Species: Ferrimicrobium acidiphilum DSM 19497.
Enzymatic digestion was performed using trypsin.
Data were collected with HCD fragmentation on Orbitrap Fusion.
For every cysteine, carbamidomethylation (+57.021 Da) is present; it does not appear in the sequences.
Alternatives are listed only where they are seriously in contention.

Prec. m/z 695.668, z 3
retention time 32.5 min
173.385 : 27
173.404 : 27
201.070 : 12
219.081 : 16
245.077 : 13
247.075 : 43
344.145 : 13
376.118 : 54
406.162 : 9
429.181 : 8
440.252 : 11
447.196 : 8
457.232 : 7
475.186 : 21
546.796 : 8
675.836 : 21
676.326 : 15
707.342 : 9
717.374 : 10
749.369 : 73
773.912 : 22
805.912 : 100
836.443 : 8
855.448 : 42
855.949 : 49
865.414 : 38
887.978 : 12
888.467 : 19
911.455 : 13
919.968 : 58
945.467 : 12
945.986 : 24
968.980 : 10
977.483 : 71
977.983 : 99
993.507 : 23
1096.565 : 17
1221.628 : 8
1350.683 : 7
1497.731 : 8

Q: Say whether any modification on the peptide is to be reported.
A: Yes. Mods: oxidation on M15.

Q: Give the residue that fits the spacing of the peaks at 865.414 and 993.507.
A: The gap amounts to 128.093; the matching residue is lysine (K) at residue mass 128.095.

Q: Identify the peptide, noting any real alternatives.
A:
1. MDEVIFEEVKGTGNM[Oxidation]ELK (confident)

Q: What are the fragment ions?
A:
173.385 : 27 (unknown)
173.404 : 27 (unknown)
201.070 : 12 (unknown)
219.081 : 16 (a2+)
245.077 : 13 (int DE)
247.075 : 43 (b2+)
344.145 : 13 (int DEV)
376.118 : 54 (b3+)
406.162 : 9 (int FEE)
429.181 : 8 (unknown)
440.252 : 11 (unknown)
447.196 : 8 (unknown)
457.232 : 7 (int DEVI)
475.186 : 21 (b4+)
546.796 : 8 (y10++)
675.836 : 21 (y12++)
676.326 : 15 (unknown)
707.342 : 9 (y6+)
717.374 : 10 (y13-CH4SO++)
749.369 : 73 (y13++)
773.912 : 22 (y14-CH4SO++)
805.912 : 100 (y14++)
836.443 : 8 (unknown)
855.448 : 42 (y15++)
855.949 : 49 (y15++ isotope)
865.414 : 38 (y8+)
887.978 : 12 (unknown)
888.467 : 19 (unknown)
911.455 : 13 (y16-NH3++)
919.968 : 58 (y16++)
945.467 : 12 (unknown)
945.986 : 24 (unknown)
968.980 : 10 (y17-NH3++)
977.483 : 71 (y17++)
977.983 : 99 (y17++ isotope)
993.507 : 23 (y9+)
1096.565 : 17 (unknown)
1221.628 : 8 (y11+)
1350.683 : 7 (unknown)
1497.731 : 8 (y13+)

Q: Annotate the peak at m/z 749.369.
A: m/z 749.369, ion y13++, the last 13 residues (FEEVKGTGNMELK), charge 2+.

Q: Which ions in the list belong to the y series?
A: y6, y8, y9, y10, y11, y12, y13, y14, y15, y16 and y17.

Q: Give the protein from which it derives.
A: Transcription termination factor Rho (rho, A0A0D8FWA6), residues 497 to 514.

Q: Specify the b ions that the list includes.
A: b2, b3 and b4.